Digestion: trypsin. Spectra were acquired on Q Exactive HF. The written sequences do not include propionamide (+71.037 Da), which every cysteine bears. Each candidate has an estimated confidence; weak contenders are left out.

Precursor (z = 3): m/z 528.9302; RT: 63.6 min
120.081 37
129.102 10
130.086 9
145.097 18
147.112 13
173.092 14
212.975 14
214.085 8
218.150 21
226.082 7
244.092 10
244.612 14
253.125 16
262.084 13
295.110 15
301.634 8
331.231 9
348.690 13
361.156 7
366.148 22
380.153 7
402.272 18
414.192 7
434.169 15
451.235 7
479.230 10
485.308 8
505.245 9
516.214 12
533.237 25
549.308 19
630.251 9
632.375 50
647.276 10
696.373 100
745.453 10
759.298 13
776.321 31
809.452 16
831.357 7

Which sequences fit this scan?
TAM[+15.9949]NVNEIFM[+15.9949]AIAK
ID confidence: 0.90
Runners-up: TSMNVNEIFM[+15.9949]AIAK, probability 0.05
More than one peptide fits the precursor and some of the fragments.

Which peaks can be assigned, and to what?
ion	m/z
F immonium	120.081
y1-H2O	129.102
y1-NH3	130.086
a2	145.097
y1	147.112
b2	173.092
y2	218.150
int(NE-H2O)	226.082
int(NE)	244.092
int(M[+15.9949]N)	262.084
int(FM[+15.9949])	295.110
y3	331.231
y6^2	348.690
int(M[+15.9949]NV)	361.156
int(FM[+15.9949]A)	366.148
y4	402.272
b4	434.169
int(IFM[+15.9949]A)	479.230
y5-CH4SO	485.308
a5	505.245
b5-NH3	516.214
b5	533.237
y5	549.308
b6-NH3	630.251
y6-CH4SO	632.375
b6	647.276
y6	696.373
b7-NH3	759.298
b7	776.321
y7	809.452